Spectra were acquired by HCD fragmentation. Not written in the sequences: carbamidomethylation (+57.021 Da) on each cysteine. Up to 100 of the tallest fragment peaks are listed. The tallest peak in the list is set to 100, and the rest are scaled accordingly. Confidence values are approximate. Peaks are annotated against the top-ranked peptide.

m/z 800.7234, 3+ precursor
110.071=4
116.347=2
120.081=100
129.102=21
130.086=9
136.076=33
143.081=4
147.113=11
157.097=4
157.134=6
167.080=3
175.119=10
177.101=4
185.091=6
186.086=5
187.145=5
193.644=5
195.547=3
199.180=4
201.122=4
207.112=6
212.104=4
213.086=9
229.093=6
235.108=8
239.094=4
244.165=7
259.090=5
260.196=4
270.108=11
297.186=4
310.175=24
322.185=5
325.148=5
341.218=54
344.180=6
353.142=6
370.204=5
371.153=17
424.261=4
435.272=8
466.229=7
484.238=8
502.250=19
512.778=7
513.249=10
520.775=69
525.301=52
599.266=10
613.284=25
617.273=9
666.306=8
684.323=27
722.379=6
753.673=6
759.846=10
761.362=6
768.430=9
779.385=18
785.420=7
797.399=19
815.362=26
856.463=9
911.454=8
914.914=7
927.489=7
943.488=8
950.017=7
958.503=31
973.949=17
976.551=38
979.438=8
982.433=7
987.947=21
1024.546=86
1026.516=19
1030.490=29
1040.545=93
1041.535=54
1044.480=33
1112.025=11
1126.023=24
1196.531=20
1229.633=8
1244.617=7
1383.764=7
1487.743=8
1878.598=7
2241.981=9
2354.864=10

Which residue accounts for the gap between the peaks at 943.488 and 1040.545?
The residue matching the gap of 97.057 is proline (P), residue mass 97.053.

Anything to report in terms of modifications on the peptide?
Affirmative: oxidation on M17.

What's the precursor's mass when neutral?
Result 2399.148 Da; calc: (m/z − 1.00728) × 3.

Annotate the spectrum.
147.113 (y1), 244.165 (y2), 341.218 (y3), 525.301 (y5), 785.420 (y7), 856.463 (y8), 943.488 (y9), 1040.545 (y10), 520.775 (y10^2+), 1244.617 (y12), 213.086 (b2), 270.108 (b3), 371.153 (b4), 484.238 (b5), 613.284 (b6), 684.323 (b7), 797.399 (b8), 911.454 (b9), 129.102 (y1-H2O), 130.086 (y1-NH3), 353.142 (b4-H2O), 466.229 (b5-H2O), 666.306 (b7-H2O), 779.385 (b8-H2O), 1196.531 (b12-NH3), 185.091 (a2), 229.093 (internal NN), 344.180 (internal TLE), 120.081 (imm(F))

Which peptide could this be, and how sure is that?
PDGTLEALNNMGFPSAM[Oxidation]LPSPPK
Reliability: 0.99

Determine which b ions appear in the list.
b2, b3, b4, b5, b6, b7, b8 and b9.

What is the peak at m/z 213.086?
mz=213.086; ion=b2; description=the first 2 residues (PD), charge 1+